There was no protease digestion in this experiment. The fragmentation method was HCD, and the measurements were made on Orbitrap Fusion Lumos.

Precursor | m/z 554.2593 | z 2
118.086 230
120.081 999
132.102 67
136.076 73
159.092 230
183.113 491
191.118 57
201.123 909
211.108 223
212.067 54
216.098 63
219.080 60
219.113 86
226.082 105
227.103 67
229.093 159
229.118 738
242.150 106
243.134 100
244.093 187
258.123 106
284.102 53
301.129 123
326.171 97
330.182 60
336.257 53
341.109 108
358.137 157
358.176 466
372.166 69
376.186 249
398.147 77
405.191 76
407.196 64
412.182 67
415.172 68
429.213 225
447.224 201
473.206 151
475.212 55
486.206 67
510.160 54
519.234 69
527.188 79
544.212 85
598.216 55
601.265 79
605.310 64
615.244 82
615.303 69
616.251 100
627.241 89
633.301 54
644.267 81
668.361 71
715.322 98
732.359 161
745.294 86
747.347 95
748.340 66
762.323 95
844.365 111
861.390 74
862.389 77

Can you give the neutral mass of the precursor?
1106.504 Da = 2 × (m/z − 1.00728).

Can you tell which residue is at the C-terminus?
Valine, symbol V.

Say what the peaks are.
118.09 [y1], 120.08 [F immonium], 159.09 [W immonium], 191.12 [int. FA-CO], 201.12 [a2], 211.11 [b2-H2O], 216.10 [int. NE-CO], 219.11 [int. FA], 226.08 [int. NE-H2O], 229.09 [int. NN], 229.12 [b2], 244.09 [int. NE], 258.12 [int. AW], 301.13 [int. WN], 358.14 [int. NNE], 358.18 [b3-H2O], 372.17 [int. AWN], 376.19 [b3], 405.19 [int. FAW], 415.17 [int. WNN], 429.21 [b4-H2O], 447.22 [b4], 475.21 [y4], 486.21 [int. AWNN], 519.23 [int. FAWN], 544.21 [int. WNNE], 605.31 [a5], 633.30 [b5], 644.27 [y5-NH3], 747.35 [b6], 844.37 [b7-NH3], 861.39 [b7], 862.39 [b7 M+1]

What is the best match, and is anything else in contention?
EVFAWNNEV
How sure: 99%
Could also be: n/a

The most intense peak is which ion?
At m/z 120.081 the ion is F immonium, which denotes the immonium ion of phenylalanine.

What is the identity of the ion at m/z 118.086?
mz=118.086; ion=y1; description=the last residue (V), charge 1+

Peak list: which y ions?
y1 and y4.